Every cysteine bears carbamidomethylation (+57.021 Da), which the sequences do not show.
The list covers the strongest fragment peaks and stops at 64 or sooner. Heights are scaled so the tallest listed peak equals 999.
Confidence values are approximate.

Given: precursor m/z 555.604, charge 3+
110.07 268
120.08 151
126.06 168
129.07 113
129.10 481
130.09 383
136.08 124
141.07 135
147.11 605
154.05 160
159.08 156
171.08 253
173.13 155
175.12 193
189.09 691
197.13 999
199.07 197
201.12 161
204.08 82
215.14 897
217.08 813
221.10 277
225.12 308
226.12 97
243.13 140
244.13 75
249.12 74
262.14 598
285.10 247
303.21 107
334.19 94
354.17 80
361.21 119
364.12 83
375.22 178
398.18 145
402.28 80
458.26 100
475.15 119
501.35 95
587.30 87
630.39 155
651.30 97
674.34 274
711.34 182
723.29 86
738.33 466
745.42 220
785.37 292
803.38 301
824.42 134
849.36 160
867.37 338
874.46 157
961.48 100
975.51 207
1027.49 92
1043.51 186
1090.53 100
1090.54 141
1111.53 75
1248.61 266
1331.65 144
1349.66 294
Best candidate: SEVTGTDTEDEVVRK
Confidence in the match: 99%
Other candidates: n/a
Modifications: none
Calculated mass: 1663.7901 Da
Intensity explained: 34%
Cleavages seen: 12 of 14
Measured neutral mass: 1663.790 Da
Peak identities:
- y1-18, 129.10
- y1-17, 130.09
- y1, 147.11
- a2, 189.09
- b2-18, 199.07
- b2, 217.08
- y2, 303.21
- y3, 402.28
- y4, 501.35
- y5, 630.39
- y6, 745.42
- y7, 874.46
- y8, 975.51
- y9, 1090.54
- y11, 1248.61
- y12-18, 1331.65
- y12, 1349.66

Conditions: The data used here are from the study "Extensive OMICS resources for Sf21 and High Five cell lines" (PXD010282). The study covers Spodoptera frugiperda and Trichoplusia ni. Sample conditions: strain: Sf21; material: cells; extract: tryptic peptides, high pH reversed-phase prefractionated; method: MaxQuant Andromeda peak list, HCD FTMS. Protein cleavage by trypsin. The peak lists were processed by MaxQuant, which moves fragments of known charge to their 1+ m/z.